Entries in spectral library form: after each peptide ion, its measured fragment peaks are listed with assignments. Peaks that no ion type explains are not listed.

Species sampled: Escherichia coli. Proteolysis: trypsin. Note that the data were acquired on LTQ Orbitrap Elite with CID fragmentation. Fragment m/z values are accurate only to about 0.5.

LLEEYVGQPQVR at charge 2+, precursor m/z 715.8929
356.1 : 4% (b(3))
485.1 : 6% (b(4))
499.2 : 100% (y(4))
500.1 : 19% (y(4) iso1)
627.2 : 15% (y(5))
648.2 : 13% (b(5))
649.3 : 4% (b(5) iso1)
684.2 : 60% (y(6))
685.2 : 21% (y(6) iso1)
706.7 : 19% (p-18(2+))
747.2 : 25% (b(6))
748.2 : 6% (b(6) iso1)
783.3 : 25% (y(7))
784.3 : 7% (y(7) iso1)
804.3 : 8% (b(7))
914.3 : 4% (b(8)-18)
915.2 : 8% (b(8)-17)
932.3 : 38% (b(8))
933.3 : 21% (b(8) iso1)
946.4 : 11% (y(8))
947.3 : 4% (y(8) iso1)
1075.3 : 6% (y(9))
1076.4 : 4% (y(9) iso1)
Estimated confidence: 90%

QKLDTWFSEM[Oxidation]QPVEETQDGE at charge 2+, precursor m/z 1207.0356
485.3 : 7% (b(4))
549.1 : 14% (y(5))
678.3 : 9% (y(6))
755.3 : 12% (b(6)-17)
902.3 : 30% (b(7)-17)
919.5 : 13% (b(7))
985.3 : 8% (y(9)-18)
1003.3 : 100% (y(9))
1004.4 : 39% (y(9) iso1)
1113.3 : 7% (y(10)-18)
1131.3 : 35% (y(10))
1135.4 : 7% (b(9))
1265.4 : 9% (b(10)-17)
1266.3 : 8% (b(10)-17 iso1)
1278.3 : 22% (y(11))
1282.5 : 15% (b(10))
1283.7 : 11% (b(10) iso1)
1392.4 : 10% (b(11)-18)
1393.4 : 54% (b(11)-17)
1394.4 : 22% (b(11)-17 iso1)
1407.3 : 9% (y(12))
1410.5 : 38% (b(11))
1494.4 : 41% (y(13))
1495.5 : 28% (y(13) iso1)
1588.7 : 7% (b(13)-18)
1589.6 : 29% (b(13)-17)
1590.6 : 8% (b(13)-17 iso1)
1606.5 : 19% (b(13))
1607.6 : 10% (b(13) iso1)
1641.5 : 19% (y(14))
1642.5 : 16% (y(14) iso1)
1735.7 : 11% (b(14))
1827.6 : 12% (y(15))
1847.7 : 9% (b(15)-17)
1864.7 : 15% (b(15))
1865.5 : 13% (b(15) iso1)
1928.7 : 9% (y(16))
Estimated confidence: 99%

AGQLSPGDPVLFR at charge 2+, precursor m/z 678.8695
256.9 : 9% (b(3))
322.0 : 2% (y(2))
353.1 : 2% (b(4)-17)
370.1 : 7% (b(4))
371.0 : 2% (b(4) iso1)
429.2 : 4% (a(5))
435.1 : 3% (y(3))
439.1 : 14% (b(5)-18)
457.1 : 31% (b(5))
458.1 : 3% (b(5) iso1)
631.3 : 13% (y(5))
632.3 : 5% (y(5) iso1)
669.7 : 20% (p-18(2+))
726.3 : 6% (b(8))
803.4 : 3% (y(7))
900.4 : 100% (y(8))
901.4 : 41% (y(8) iso1)
987.4 : 32% (y(9))
988.4 : 14% (y(9) iso1)
1100.5 : 8% (y(10))
1101.7 : 3% (y(10) iso1)
Estimated confidence: 99%

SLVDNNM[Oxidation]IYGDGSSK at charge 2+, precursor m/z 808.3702
378.2 : 21% (y(4))
493.3 : 19% (y(5))
550.3 : 31% (y(6))
708.5 : 27% (y(13)(2+))
713.3 : 42% (y(7))
773.4 : 23% (b(7)-17)
790.5 : 100% (b(7))
826.4 : 20% (y(8))
886.3 : 12% (b(8)-17)
1087.4 : 14% (y(10))
Estimated confidence: 99%

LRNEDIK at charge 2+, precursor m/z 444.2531
129.1 : 5% (y(1)-18)
146.9 : 8% (y(1))
242.0 : 8% (a(2) or y(2)-18)
260.1 : 72% (y(2))
375.2 : 5% (y(3))
435.2 : 23% (p-18(2+))
496.1 : 3% (b(4)-17)
513.2 : 2% (b(4))
628.2 : 100% (b(5))
629.2 : 29% (b(5) iso1)
741.2 : 9% (b(6))
742.2 : 2% (b(6) iso1)
Estimated confidence: 85%

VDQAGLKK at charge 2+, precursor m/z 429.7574
128.9 : 27% (y(1)-18)
146.9 : 52% (y(1))
186.9 : 27% (a(2))
214.9 : 68% (b(2))
257.0 : 12% (y(2)-18)
275.1 : 18% (y(2))
322.6 : 100% (y(6)(2+))
325.1 : 7% (b(3)-18)
343.0 : 37% (b(3))
370.2 : 6% (y(3)-18)
380.1 : 73% (y(7)(2+))
386.1 : 7% (a(4))
414.0 : 18% (b(4))
420.9 : 87% (p-18(2+))
445.1 : 64% (y(4))
446.2 : 19% (y(4) iso1)
516.2 : 82% (y(5))
517.4 : 29% (y(5) iso1)
584.1 : 35% (b(6))
585.2 : 11% (b(6) iso1)
626.2 : 17% (y(6)-18)
627.2 : 25% (y(6)-17)
628.3 : 8% (y(6)-17 iso1)
644.2 : 97% (y(6))
645.1 : 25% (y(6) iso1)
712.4 : 7% (b(7))
759.3 : 54% (y(7))
760.3 : 24% (y(7) iso1)
Estimated confidence: 99%